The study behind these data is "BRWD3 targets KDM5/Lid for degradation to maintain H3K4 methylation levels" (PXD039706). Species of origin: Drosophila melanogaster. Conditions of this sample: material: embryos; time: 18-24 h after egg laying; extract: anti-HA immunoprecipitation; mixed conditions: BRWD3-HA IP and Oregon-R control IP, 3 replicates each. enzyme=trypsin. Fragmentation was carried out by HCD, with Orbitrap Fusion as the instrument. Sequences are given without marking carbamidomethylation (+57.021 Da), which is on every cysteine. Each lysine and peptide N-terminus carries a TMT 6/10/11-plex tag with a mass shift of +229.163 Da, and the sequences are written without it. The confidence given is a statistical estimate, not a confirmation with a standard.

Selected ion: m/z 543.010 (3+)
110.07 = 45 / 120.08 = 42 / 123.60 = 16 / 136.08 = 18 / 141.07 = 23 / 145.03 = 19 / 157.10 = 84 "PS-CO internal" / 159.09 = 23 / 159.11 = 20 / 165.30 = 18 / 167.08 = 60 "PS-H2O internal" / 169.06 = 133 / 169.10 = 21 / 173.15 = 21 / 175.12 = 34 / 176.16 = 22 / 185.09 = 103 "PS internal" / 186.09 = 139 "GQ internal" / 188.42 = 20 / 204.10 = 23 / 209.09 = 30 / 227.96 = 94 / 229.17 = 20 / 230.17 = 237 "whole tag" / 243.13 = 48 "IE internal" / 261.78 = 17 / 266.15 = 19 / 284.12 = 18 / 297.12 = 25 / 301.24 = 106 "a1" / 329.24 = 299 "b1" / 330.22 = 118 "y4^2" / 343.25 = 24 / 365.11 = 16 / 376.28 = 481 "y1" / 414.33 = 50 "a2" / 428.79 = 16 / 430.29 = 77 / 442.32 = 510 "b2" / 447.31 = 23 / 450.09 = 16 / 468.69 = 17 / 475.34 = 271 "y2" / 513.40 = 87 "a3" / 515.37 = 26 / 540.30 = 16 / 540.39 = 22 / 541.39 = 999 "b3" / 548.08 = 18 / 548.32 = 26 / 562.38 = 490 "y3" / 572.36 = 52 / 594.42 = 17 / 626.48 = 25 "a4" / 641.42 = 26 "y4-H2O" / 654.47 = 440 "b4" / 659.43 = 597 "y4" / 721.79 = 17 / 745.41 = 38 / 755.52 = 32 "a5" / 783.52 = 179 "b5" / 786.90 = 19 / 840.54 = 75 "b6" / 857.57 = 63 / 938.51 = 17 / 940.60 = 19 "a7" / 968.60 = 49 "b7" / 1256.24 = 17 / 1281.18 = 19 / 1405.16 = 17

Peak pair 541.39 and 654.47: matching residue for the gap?
Gap of 113.08 observed, consistent with residue mass 113.08 for leucine or isoleucine (L/I).

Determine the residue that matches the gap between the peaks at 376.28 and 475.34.
A gap of 99.06 fits valine (V), residue mass 99.07.

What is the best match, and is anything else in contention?
VIVIEGQPSVK, almost certain

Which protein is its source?
Protein Pixie (pix, Q9VSS1), residues 540 to 550.

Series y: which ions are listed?
y1, y2, y3 and y4.

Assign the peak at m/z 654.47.
Ion: b4. m/z: 654.47. Corresponds to the first 4 residues (VIVI), charge 1+.

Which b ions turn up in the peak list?
b1, b2, b3, b4, b5, b6 and b7.